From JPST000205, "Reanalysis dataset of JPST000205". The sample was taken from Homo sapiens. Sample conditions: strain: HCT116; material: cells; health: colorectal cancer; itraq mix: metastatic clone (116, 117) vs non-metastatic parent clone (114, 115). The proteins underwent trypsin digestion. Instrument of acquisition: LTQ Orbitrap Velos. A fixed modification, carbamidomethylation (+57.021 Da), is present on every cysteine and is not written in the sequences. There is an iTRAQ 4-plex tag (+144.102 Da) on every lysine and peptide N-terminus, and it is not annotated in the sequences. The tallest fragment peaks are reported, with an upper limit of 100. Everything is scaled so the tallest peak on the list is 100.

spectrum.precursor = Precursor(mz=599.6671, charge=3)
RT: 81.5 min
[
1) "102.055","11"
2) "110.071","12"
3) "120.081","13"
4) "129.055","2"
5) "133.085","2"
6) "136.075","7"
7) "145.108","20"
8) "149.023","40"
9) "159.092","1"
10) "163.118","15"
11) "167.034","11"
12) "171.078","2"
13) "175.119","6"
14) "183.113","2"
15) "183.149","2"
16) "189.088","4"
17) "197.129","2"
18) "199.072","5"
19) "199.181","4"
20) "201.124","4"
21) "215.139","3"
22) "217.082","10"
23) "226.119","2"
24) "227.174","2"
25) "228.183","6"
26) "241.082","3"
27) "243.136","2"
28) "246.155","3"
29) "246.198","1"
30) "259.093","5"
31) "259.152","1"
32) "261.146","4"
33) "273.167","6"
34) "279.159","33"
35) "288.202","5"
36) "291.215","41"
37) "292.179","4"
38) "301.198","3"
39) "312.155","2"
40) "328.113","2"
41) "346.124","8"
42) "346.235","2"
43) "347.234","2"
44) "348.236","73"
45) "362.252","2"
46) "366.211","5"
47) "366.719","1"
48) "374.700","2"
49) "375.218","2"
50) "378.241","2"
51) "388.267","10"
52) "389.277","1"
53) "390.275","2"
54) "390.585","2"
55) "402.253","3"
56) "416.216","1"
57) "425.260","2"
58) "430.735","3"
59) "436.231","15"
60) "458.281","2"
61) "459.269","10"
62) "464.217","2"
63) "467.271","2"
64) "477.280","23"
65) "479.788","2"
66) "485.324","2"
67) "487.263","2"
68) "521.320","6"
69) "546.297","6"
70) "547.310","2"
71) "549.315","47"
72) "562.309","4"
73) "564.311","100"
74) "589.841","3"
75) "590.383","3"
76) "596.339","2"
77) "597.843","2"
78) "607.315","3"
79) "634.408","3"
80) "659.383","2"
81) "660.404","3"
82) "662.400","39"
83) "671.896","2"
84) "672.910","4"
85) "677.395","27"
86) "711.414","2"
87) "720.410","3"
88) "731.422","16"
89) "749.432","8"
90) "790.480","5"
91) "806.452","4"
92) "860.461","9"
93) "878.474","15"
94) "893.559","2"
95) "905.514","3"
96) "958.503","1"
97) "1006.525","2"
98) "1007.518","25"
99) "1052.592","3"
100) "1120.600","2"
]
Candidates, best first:
1. QYIISEELISEGK (confidence 0.99)
Modified residues: only the fixed ones; Calculated monoisotopic mass: 1795.9811 Da; Intensity explained: 68%; Organism: Homo sapiens; Stretches of unproven order: none
Fragment annotation: 564.311 (y4), 348.236 (y2), 549.315 (b3), 291.215 (y1), 662.400 (b4), 677.395 (y5), 1007.518 (b7), 477.280 (y3), 145.108 (whole tag), 731.422 (b5-H2O), 436.231 (b2), 878.474 (b6), 102.055 (E immonium), 217.082 (int(SE)), 459.269 (y3-H2O), 860.461 (b6-H2O), 346.124 (int(SEE)), 749.432 (b5), 136.075 (Y immonium), 521.320 (a3), 546.297 (y4-H2O), 273.167 (b1), 199.072 (int(SE-H2O)), 790.480 (y6), 259.093 (int(EE)), 189.088 (int(SE-CO)), 199.181 (int(II-CO)), 201.124 (int(IS)), 215.139 (int(EL-CO)), 634.408 (a4), 241.082 (int(EE-H2O)), 659.383 (y5-H2O), 183.113 (int(IS-H2O)), 243.136 (int(EL)), 328.113 (int(SEE-H2O)), 1120.600 (b8), 227.174 (int(II))